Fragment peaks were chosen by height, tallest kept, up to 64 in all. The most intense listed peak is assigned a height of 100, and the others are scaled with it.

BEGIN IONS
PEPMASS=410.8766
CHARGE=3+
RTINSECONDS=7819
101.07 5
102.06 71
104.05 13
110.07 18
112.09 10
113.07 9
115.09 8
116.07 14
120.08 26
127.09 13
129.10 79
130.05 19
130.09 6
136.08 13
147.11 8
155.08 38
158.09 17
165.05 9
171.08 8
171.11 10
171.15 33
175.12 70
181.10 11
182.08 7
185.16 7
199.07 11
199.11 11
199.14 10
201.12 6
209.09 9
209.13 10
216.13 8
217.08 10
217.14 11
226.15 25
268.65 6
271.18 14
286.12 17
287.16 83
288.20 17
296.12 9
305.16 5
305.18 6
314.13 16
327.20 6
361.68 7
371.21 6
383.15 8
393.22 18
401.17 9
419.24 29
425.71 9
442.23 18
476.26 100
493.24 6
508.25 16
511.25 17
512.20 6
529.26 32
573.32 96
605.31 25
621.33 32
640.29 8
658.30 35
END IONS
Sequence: KPTDSEPGMIR
Confidence in the match: firm
Mods: none
Theoretical neutral mass: 1229.6074 Da
Precursor error: +0.4 ppm
Intensity explained: 64%
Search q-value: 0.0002
Neutral mass: 1229.608 Da
Order not fixed by the main ion series: K1-P2
Fragment assignments: 102.06 immonium E | 104.05 immonium M | 112.09 immonium R-17 | 127.09 internal-PG-28 | 155.08 internal-PG | 158.09 y1-17 | 171.11 internal-PT-28 | 175.12 y1 | 181.10 internal-PT-18 | 199.07 internal-TD-18 | 199.11 internal-PT | 209.13 b2-17 | 217.08 internal-TD | 226.15 b2 | 271.18 y2-17 | 286.12 internal-PGM | 287.16 y5^2+ | 288.20 y2 | 296.12 internal-PTD-18 | 314.13 internal-PTD | 327.20 b3 | 401.17 internal-PTDS | 419.24 y3 | 442.23 b4 | 476.26 y4 | 511.25 b5-18 | 529.26 b5 | 573.32 y5 | 640.29 b6-18 | 658.30 b6

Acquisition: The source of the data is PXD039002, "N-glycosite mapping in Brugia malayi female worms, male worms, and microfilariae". Species sampled: Brugia malayi. Proteins were cut into peptides with trypsin. Acquisition was done on Q Exactive.